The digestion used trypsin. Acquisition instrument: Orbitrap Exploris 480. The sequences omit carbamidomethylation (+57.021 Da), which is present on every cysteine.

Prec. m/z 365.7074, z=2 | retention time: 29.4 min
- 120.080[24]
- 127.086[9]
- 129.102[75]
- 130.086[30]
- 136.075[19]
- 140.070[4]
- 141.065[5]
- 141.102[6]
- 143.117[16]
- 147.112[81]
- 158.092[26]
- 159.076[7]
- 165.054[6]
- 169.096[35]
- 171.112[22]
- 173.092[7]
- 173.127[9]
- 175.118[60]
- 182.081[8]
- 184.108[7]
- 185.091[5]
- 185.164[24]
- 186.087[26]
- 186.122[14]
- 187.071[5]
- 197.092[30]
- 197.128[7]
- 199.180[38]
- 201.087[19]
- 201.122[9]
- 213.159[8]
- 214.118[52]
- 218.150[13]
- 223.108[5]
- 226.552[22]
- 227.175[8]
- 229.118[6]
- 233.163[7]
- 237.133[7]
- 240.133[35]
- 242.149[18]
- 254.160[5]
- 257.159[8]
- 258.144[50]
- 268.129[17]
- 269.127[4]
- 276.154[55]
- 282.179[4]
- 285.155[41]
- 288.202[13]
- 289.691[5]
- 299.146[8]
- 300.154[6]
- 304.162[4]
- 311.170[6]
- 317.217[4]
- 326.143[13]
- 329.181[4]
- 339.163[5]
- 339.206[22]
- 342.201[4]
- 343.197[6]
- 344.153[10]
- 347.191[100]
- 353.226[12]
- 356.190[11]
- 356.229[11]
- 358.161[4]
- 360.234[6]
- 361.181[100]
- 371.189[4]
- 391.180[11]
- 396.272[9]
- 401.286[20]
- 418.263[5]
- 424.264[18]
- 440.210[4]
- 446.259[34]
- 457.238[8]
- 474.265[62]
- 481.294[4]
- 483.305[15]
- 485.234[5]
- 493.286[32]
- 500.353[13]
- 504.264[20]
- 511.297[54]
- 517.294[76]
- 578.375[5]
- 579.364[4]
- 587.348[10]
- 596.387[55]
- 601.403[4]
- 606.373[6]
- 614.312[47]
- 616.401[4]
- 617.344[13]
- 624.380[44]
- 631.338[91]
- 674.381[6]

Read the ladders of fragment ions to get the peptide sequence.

The 2+ precursor at m/z 365.7074 corresponds to a neutral mass of 729.400 Da.

y series | from C-terminus | start H2O + H+ (19.018):
y1 147.112: +128.094 = K
y2 276.154: +129.042 = E
y3 347.191: +71.037 = A
y4 446.259: +99.068 = V
y5 517.294: +71.035 = A
y6 631.338: +114.044 = N
MH+ minus the last y ion: 99.07 = V

b series, N-terminal end first, starting from the mass of a proton (1.007):
b2 214.118: +213.111 = possibly G + R, or N + V
b3 285.155: +71.037 = A

Spectrum assigned to VNAVAEK (calc. 729.402 Da).

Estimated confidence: firm, 99%
Assigned peaks: 129.102 (y1-H2O), 130.086 (y1-NH3), 147.112 (y1), 186.122 (a2), 197.092 (b2-NH3), 214.118 (b2), 242.149 (internal AVA), 257.159 (a3), 258.144 (y2-H2O), 268.129 (b3-NH3), 276.154 (y2), 285.155 (b3), 300.154 (internal VAE), 329.181 (y3-H2O), 347.191 (y3), 356.190 (internal NAVA), 371.189 (internal AVAE), 446.259 (y4), 517.294 (y5), 614.312 (y6-NH3), 631.338 (y6)